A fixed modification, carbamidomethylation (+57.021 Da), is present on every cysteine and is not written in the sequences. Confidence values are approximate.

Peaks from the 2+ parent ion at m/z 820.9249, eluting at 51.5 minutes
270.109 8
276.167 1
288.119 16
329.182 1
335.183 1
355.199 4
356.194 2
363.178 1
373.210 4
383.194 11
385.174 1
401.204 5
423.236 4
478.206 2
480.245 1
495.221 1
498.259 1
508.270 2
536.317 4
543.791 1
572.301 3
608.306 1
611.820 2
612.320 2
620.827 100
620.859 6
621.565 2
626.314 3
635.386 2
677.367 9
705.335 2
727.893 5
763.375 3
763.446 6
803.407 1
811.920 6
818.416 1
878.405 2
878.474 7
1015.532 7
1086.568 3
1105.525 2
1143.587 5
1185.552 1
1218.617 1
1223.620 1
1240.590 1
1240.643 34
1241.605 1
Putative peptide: GETIPGAHDQVIFTR 0.99
Modified residues: none; Elemental formula: C72H113N21O23; Calculated mass: 1639.8318 Da; Precursor mass error: +2.1 ppm; Intensity explained: 91%; Bonds covered: 12 of 14; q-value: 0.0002; Observed mass: 1639.835 Da
Fragment annotation:
mz,ion
276.167,y2
423.236,y3
536.317,y4
635.386,y5
763.446,y6
878.474,y7
1015.532,y8
508.270,y8(2+)
1086.568,y9
543.791,y9(2+)
1143.587,y10
572.301,y10(2+)
1240.643,y11
620.827,y11(2+)
677.367,y12(2+)
727.893,y13(2+)
288.119,b3
401.204,b4
498.259,b5
626.314,b7
763.375,b8
878.405,b9
1105.525,b11
1218.617,b12
1223.620,y11-17
611.820,y11-18(2+)
270.109,b3-18
383.194,b4-18
480.245,b5-18
608.306,b7-18
495.221,b10-17(2+)
373.210,a4
811.920,p-18(2+)
363.178,int PGAH
478.206,int PGAHD
612.320,y11-18(2+) M+1

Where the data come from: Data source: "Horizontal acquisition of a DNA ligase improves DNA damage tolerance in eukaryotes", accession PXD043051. Source organism: Adineta vaga. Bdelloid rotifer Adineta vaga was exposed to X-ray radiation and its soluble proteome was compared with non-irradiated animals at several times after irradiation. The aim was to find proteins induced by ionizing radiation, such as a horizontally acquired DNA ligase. The sample was digested using trypsin. The instrument used was timsTOF Pro.